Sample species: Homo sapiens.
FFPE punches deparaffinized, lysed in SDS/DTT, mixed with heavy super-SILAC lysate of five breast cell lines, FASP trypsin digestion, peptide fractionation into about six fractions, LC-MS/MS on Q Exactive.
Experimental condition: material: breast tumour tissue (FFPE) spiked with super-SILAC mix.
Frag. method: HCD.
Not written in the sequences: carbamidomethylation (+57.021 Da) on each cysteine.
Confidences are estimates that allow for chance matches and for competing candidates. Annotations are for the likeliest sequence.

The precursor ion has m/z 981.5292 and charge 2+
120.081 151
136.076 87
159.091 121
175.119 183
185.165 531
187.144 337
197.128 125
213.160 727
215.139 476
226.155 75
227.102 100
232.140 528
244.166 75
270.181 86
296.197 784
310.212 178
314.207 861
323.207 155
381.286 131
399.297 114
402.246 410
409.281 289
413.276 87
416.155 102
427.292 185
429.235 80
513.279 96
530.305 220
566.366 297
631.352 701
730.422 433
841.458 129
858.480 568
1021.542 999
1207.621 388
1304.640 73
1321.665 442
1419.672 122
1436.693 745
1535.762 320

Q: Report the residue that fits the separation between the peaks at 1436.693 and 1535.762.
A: The gap comes to 99.069. The residue that fits is valine (V), residue mass 99.068.

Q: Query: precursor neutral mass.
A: The calculation (m/z − 1.00728) × 2 returns 1961.044 Da.

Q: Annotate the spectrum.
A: 136.08 -> Imm-Y; 159.09 -> Imm-W; 175.12 -> y1; 185.17 -> a2; 187.14 -> LT-CO internal; 197.13 -> LT-H2O internal; 213.16 -> b2; 215.14 -> LT internal; 232.14 -> y2; 296.20 -> b3-H2O; 314.21 -> b3; 399.30 -> a4; 402.25 -> y4; 409.28 -> b4-H2O; 416.16 -> DNW internal; 427.29 -> b4; 429.24 -> TLVD internal; 513.28 -> y5-NH3; 530.31 -> y5; 631.35 -> y6; 730.42 -> y7; 841.46 -> y8-NH3; 858.48 -> y8; 1021.54 -> y9; 1207.62 -> y10; 1304.64 -> y11-NH3; 1321.67 -> y11; 1419.67 -> y12-NH3; 1436.69 -> y12; 1535.76 -> y13

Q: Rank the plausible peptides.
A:
1) VLTLVDNWYQVTQGIGR, firm

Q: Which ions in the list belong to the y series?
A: y1, y2, y4, y5, y6, y7, y8, y9, y10, y11, y12 and y13.